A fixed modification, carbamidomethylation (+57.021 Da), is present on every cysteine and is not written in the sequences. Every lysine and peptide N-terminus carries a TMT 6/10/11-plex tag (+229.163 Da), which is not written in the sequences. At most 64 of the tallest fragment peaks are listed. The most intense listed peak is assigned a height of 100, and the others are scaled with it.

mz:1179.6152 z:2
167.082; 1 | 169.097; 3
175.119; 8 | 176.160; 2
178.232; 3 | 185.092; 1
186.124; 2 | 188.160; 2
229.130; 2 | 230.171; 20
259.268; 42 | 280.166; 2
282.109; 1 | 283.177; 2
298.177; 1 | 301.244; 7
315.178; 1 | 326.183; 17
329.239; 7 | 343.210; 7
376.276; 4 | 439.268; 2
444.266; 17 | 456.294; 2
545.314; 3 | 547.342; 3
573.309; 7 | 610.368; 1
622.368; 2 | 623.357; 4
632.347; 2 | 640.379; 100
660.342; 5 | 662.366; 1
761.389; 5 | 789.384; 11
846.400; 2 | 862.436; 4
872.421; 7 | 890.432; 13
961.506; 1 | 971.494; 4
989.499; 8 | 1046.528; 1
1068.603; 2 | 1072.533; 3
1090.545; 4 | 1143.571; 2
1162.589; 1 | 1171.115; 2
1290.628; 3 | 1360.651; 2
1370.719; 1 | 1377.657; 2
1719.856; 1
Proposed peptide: VDESETVTAESILDPSLPAR
Conf.: possible
Other candidates: VDESETVTAESLLDPSLPAR (possible)
Observed mass: 2357.216 Da
Matched peaks (best match): 167.082 -> internal PS-H2O, 169.097 -> internal PA, 175.119 -> y1, 185.092 -> internal PS, 229.130 -> y2-NH3, 230.171 -> intact tag, 280.166 -> internal PSL-H2O, 298.177 -> internal PSL, 301.244 -> a1, 326.183 -> y3-NH3, 329.239 -> b1, 343.210 -> y3, 439.268 -> y4-NH3, 444.266 -> b2, 456.294 -> y4, 545.314 -> a3, 573.309 -> b3, 622.368 -> y6-H2O, 623.357 -> y6-NH3, 632.347 -> a4, 640.379 -> y6, 660.342 -> b4, 761.389 -> a5, 789.384 -> b5, 862.436 -> a6, 872.421 -> b6-H2O, 890.432 -> b6, 961.506 -> a7, 971.494 -> b7-H2O, 989.499 -> b7, 1068.603 -> y10, 1072.533 -> b8-H2O, 1090.545 -> b8, 1143.571 -> b9-H2O, 1171.115 -> precursor-NH3(2+), 1290.628 -> b10, 1377.657 -> b11

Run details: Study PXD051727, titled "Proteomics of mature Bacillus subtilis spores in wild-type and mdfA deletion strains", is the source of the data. The specimen is from Bacillus subtilis PY79. Recorded for this sample: strain: PY79; material: mature spores; extract: high pH reversed-phase peptide fraction; fraction: 1. enzyme=trypsin. Spectra were acquired on Orbitrap Fusion.